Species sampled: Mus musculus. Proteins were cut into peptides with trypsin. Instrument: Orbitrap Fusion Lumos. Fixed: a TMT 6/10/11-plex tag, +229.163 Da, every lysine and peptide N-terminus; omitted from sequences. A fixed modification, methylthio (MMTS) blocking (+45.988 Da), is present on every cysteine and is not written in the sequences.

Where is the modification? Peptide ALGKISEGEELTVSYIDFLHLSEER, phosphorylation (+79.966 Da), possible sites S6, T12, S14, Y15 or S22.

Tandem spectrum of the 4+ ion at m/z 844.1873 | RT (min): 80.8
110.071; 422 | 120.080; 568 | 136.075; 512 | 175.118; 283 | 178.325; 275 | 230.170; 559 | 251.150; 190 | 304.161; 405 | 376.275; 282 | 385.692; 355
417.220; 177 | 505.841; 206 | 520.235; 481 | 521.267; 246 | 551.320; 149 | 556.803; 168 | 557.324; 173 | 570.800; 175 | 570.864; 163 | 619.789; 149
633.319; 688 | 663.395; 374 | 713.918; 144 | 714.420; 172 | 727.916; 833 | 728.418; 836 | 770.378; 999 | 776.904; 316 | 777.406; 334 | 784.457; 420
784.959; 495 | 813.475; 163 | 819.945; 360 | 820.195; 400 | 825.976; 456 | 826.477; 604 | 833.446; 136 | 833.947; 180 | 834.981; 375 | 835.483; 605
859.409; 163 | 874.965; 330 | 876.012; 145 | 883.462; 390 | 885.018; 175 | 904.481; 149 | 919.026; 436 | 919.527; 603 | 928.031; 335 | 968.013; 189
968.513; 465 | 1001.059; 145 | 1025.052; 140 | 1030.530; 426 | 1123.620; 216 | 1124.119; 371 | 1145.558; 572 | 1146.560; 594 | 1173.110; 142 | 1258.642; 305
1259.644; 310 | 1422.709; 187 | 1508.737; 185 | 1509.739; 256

Modified at S6: ALGKIS[+79.9663]EGEELTVSYIDFLHLSEER. Putting the modification on S6 matches b10^2+ at 776.904 and b11^2+ at 833.446; putting it on T12 does not. b10^2+ at 776.904, b11^2+ at 833.446 and y12 at 1508.737 can be matched with the modification on S6, but not with it on S14. When tested against b10^2+ at 776.904, b11^2+ at 833.446 and y12 at 1508.737, the placement at S6 holds and the placement at Y15 does not.

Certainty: 0.99
Assignments:
* 110.071 = H immonium
* 120.080 = F immonium
* 136.075 = Y immonium
* 175.118 = y1
* 230.170 = cleaved tag
* 251.150 = internal-LH
* 304.161 = y2
* 385.692 = y6^2+
* 505.841 = b6-98^2+
* 520.235 = y4
* 633.319 = y5
* 663.395 = b9-98^2+
* 727.916 = b10-98^2+
* 728.418 = b10-98^2+ isotope
* 770.378 = y6
* 776.904 = b10^2+
* 777.406 = b10^2+ isotope
* 784.457 = b11-98^2+
* 784.959 = b11-98^2+ isotope
* 833.446 = b11^2+
* 833.947 = b11^2+ isotope
* 834.981 = b12-98^2+
* 835.483 = b12-98^2+ isotope
* 874.965 = b12-18^2+
* 883.462 = y7
* 928.031 = b14-98^2+
* 968.013 = b14-18^2+
* 968.513 = b14-17^2+
* 1030.530 = y8
* 1123.620 = b17-98^2+
* 1124.119 = b17-98^2+ isotope
* 1145.558 = y9
* 1146.560 = y9 isotope
* 1258.642 = y10
* 1259.644 = y10 isotope
* 1508.737 = y12
* 1509.739 = y12 isotope